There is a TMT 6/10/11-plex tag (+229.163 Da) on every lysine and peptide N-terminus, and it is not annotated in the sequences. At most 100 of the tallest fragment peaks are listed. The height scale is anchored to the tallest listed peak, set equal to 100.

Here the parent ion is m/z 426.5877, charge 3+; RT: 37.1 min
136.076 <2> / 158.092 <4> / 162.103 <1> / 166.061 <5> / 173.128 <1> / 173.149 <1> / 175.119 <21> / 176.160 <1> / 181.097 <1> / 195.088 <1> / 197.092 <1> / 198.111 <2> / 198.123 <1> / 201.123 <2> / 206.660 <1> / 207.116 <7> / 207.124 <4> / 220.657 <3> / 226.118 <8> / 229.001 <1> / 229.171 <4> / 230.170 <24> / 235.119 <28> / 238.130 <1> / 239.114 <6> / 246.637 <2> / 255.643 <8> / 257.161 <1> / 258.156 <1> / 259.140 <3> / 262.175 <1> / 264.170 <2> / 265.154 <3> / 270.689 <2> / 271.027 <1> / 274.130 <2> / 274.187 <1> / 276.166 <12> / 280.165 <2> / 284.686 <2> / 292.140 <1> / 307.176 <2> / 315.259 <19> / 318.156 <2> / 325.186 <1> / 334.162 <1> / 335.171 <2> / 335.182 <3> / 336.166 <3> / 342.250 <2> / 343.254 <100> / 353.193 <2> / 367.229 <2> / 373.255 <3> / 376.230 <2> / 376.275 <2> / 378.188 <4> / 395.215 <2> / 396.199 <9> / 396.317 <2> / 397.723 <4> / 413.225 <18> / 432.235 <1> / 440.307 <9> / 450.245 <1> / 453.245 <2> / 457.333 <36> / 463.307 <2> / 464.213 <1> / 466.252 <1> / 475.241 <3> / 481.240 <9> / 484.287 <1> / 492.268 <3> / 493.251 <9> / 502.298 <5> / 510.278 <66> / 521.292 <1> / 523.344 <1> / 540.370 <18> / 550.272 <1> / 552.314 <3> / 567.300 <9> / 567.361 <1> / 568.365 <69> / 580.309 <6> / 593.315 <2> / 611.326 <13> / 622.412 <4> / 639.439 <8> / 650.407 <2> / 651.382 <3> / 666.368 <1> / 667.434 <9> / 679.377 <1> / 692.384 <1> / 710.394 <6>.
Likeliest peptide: LPQVTPHTR
Probability: 99%
Explained intensity: 75%; Bonds covered: 8 of 8; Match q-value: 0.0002; From protein: 26S proteasome regulatory subunit 4 (Rpt2, P48601); Position in protein: 48-56; Protein's organism: Drosophila melanogaster; Observed mass: 1276.741 Da; Order not shown by the fragments: none
Annotated peaks:
| m/z | ion |
|---|---|
| 343.254 | b1 |
| 568.365 | b3 |
| 510.278 | y4 |
| 235.119 | PH internal |
| 230.170 | whole tag |
| 175.119 | y1 |
| 315.259 | a1 |
| 413.225 | y3 |
| 540.370 | a3 |
| 611.326 | y5 |
| 276.166 | y2 |
| 493.251 | y4-NH3 |
| 667.434 | b4 |
| 396.199 | y3-NH3 |
| 440.307 | b2 |
| 639.439 | a4 |
| 255.643 | y4(2+) |
| 226.118 | PQ internal |
| 207.116 | y3(2+) |
| 710.394 | y6 |
| 239.114 | HT internal |
| 207.124 | PH-CO internal |
| 158.092 | y1-NH3 |
| 336.166 | TPH internal |
| 492.268 | y4-H2O |
| 259.140 | y2-NH3 |
| 650.407 | b4-NH3 |
| 593.315 | y5-H2O |
| 198.111 | y3-H2O(2+) |
| 201.123 | VT internal |
| 318.156 | TPH-H2O internal |
| 395.215 | y3-H2O |
| 246.637 | y4-H2O(2+) |
| 198.123 | PQ-CO internal |
| 258.156 | y2-H2O |
| 325.186 | PQV internal |
| 692.384 | y6-H2O |
| 173.128 | VT-CO internal |

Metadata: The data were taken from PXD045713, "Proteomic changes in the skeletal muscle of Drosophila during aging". Biological source: Drosophila melanogaster. The sample: run type: fraction series; strain: w1118; material: thorax (skeletal muscle), male; mixed conditions: age 1 week and 8 weeks; fraction: 1. Cleaved with trypsin. MS/MS on Orbitrap Fusion, fragmentation by HCD.